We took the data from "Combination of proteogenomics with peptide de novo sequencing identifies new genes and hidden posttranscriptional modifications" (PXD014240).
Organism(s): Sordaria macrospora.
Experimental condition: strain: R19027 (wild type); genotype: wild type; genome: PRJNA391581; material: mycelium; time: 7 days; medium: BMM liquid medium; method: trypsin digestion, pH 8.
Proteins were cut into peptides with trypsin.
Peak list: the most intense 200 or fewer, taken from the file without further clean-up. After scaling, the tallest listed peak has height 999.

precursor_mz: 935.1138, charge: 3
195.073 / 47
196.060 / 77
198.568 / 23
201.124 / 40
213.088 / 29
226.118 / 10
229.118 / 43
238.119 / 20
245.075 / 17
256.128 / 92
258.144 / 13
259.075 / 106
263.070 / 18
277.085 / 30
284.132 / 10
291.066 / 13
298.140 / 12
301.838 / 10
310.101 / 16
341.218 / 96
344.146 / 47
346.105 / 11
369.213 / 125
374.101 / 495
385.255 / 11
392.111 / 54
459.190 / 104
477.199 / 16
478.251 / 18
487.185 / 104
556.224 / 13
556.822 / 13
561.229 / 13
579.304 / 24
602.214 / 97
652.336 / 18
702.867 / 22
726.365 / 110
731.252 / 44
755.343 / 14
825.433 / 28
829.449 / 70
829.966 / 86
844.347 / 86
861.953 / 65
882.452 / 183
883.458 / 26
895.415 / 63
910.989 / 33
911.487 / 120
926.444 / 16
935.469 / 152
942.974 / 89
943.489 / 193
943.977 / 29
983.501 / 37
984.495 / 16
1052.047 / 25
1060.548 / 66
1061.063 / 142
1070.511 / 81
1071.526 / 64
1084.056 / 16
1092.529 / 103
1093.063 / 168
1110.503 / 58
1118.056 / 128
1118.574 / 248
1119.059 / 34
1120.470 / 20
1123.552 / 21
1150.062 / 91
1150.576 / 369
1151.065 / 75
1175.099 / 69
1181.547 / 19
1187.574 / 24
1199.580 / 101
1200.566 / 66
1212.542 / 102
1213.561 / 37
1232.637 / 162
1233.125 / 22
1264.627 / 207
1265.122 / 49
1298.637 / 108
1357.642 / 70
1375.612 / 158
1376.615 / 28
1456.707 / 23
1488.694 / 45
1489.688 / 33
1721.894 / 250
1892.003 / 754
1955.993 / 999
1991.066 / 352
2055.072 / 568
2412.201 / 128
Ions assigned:
213.088,b(2)-CH4SO
259.075,b(2)-H2O
277.085,b(2)
344.146,int. DLD
374.101,b(3)-H2O
385.255,y(3)
392.111,b(3)
487.185,b(4)-H2O
556.224,b(5)-CH4SO
602.214,b(5)-H2O
652.336,y(11)++
702.867,y(12)++
731.252,b(6)-H2O
910.989,y(16)-CH4SO++
942.974,y(16)++
1084.056,y(19)-NH3++
1150.062,y(20)++
1187.574,y(10)-NH3
1721.894,y(15)
1892.003,y(17)-CH4SO
1955.993,y(17)
1991.066,y(18)-CH4SO
2055.072,y(18)
2412.201,y(21)
Leading candidate: EM(+15.99)DLDEVAYGFLTVANETM(+15.99)TRPIR (90%)
Modified residues: oxidation on M2 and oxidation on M19; Formula: C120H191N31O42S2; Calculated monoisotopic mass: 2802.3204 Da; Intensity explained: 46%; Backbone bonds with an ion: 10 of 23; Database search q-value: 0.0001; Residues the ladder does not order: E1-M2, D5-E6, G10-L12, V14-R21, P22-R24